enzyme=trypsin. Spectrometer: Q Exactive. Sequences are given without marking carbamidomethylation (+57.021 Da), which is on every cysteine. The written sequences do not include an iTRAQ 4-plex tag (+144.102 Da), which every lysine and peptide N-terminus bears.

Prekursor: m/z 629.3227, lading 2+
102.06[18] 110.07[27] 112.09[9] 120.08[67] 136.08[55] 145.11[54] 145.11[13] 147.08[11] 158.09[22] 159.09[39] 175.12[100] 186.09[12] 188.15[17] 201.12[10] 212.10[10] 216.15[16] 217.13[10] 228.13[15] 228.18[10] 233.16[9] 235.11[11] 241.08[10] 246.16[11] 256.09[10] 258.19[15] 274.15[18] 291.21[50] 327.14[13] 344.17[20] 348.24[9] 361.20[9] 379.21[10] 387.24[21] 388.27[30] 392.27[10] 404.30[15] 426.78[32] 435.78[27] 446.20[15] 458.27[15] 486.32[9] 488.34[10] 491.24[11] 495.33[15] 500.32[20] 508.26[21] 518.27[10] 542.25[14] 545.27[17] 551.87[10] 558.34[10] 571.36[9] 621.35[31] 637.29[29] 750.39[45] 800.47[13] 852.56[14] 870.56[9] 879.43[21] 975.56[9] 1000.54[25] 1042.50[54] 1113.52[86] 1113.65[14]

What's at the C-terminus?
The residue is arginine (R).

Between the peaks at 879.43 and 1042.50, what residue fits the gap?
A difference of 163.07 is observed; it matches tyrosine (Y), residue mass 163.06.

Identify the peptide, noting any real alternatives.
1. AYEELFWR (0.99)

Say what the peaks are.
y1 (175.12); immonium F (120.08); immonium Y (136.08); y7 (1042.50); intact tag (145.11); immonium W (159.09); y4 (621.35); b4 (637.29); y1-NH3 (158.09); b3 (508.26); y6 (879.43); y2-NH3 (344.17); immonium E (102.06); a1 (188.15); b1 (216.15); y3-NH3 (491.24); b2 (379.21); y2 (361.20); immonium R-NH3 (112.09)

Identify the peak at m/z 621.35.
That peak, m/z 621.35, is y4: the last 4 residues (LFWR), charge 1+.

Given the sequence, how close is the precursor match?
With a calculated m/z of 629.3229, the error comes to -0.2 ppm.

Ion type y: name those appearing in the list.
y1, y2, y4, y6 and y7.